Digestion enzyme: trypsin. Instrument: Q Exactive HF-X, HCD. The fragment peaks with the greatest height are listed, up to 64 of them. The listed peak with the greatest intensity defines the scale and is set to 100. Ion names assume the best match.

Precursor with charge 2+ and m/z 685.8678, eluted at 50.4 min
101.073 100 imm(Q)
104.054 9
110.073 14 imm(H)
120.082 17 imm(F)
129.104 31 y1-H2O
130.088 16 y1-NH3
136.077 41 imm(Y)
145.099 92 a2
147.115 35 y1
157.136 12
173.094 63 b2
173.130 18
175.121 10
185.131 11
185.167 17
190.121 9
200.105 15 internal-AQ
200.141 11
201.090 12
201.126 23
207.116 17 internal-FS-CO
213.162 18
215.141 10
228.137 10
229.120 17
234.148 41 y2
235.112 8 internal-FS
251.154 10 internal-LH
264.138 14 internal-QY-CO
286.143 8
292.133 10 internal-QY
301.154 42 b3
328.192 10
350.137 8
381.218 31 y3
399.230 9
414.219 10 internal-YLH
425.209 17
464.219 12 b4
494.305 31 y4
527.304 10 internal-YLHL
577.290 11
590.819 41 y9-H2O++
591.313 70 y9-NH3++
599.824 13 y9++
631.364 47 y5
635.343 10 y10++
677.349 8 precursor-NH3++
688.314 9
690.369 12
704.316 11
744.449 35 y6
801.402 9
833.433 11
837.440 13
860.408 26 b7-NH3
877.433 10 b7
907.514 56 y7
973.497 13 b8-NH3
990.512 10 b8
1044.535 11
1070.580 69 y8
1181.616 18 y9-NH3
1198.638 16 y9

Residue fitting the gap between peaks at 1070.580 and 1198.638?
Here the gap is 128.058, a match for glutamine (Q) with its residue mass of 128.059.

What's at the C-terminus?
The residue is lysine (K).

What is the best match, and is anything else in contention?
TAQYYLHLFSK
Confidence: very strong, 99%

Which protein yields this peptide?
Alpha-glucosidase (KIJ07_08160, A0ABS7V4R3, Leuconostoc gelidum), residues 156 to 166; number of other genes with the same peptide: 2.

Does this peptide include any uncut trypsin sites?
No missed cleavages.

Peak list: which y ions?
y1, y2, y3, y4, y5, y6, y7, y8, y9 and y10.